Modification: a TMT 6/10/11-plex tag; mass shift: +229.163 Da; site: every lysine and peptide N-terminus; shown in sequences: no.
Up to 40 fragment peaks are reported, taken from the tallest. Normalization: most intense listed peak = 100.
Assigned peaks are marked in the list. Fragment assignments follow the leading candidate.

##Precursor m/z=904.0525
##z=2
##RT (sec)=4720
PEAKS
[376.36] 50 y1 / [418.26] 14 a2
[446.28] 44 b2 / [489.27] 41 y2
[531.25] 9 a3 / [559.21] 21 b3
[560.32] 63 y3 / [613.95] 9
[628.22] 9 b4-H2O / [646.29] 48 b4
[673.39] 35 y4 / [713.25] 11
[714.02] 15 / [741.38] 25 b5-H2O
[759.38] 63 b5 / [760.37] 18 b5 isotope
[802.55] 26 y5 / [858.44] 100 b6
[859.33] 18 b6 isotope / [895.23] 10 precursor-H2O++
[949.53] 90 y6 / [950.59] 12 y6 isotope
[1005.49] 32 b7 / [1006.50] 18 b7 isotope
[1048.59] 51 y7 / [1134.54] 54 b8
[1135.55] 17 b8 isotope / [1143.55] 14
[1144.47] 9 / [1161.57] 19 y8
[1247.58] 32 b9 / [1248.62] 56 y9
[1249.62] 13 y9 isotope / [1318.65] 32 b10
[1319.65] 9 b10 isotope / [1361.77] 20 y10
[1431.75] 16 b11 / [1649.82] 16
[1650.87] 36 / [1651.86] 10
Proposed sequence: SEISLVFEIALK
How sure: 0.99
Chemical formula: C79[13C]8H145N15[15N]2O23
Mass error: -0.2 ppm
Share of listed intensity explained: 90%
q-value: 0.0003
From protein: Double-stranded RNA-binding protein Staufen homolog 2 (STAU2, Q9NUL3)
Species: Homo sapiens

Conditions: Derived from Homo sapiens. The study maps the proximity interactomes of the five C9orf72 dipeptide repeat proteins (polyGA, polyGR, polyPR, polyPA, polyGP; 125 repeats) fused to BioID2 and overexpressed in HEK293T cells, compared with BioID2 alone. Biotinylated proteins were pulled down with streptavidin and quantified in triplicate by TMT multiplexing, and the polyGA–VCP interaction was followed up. Sample conditions: strain: HEK293T; material: cells; extract: streptavidin pull-down of biotinylated proteins; mixed conditions: BioID2 alone, BioID2-polyGP, -polyGA, -polyPA, -polyGR, -polyPR, pools. Protease: trypsin. Spectra were acquired by CID fragmentation; the instrument was Orbitrap Fusion Lumos. Fragment m/z values are accurate only to about 0.5.